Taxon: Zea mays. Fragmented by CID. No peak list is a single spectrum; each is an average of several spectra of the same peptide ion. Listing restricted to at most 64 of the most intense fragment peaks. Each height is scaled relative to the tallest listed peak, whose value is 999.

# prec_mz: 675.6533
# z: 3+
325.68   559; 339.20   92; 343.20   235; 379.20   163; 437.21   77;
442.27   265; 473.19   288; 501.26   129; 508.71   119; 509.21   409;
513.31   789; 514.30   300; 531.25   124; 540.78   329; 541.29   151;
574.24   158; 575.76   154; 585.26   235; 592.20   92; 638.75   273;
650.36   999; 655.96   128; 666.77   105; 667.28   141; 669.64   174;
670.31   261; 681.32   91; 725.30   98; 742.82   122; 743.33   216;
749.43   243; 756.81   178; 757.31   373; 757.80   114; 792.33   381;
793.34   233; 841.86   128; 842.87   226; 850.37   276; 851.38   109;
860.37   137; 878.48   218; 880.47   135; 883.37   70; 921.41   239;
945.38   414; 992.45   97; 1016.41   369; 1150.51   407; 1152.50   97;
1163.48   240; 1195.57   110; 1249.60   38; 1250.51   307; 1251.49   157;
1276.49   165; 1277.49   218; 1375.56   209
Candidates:
* RPSEDGTSDAMEVHAVAPR, probability 99%
Calculated monoisotopic mass: 2023.9382 Da; Cleavages seen: 12 of 18; Order not shown by the fragments: R1-S3, E4-D5, G6-T7, A17-R19
What each peak is:
325.68: y6(2+)
339.20: internal-AVAP
343.20: y3
379.20: internal-HAVA
437.21: internal-EVHA
442.27: y4
473.19: b9(2+)
508.71: b10(2+)
513.31: y5
514.30: y5+i
540.78: y10(2+)
574.24: b11(2+)
585.26: b5
638.75: b12(2+)
650.36: y6
669.64: prec-H2O(3+)
725.30: b7-H2O
743.33: b7
749.43: y7
756.81: b14(2+)
792.33: b15(2+)
841.86: b16(2+)
842.87: y16(2+)
878.48: y8
945.38: b9
1016.41: b10
1195.57: y11
1276.49: b12
1277.49: b12+i
1375.56: b13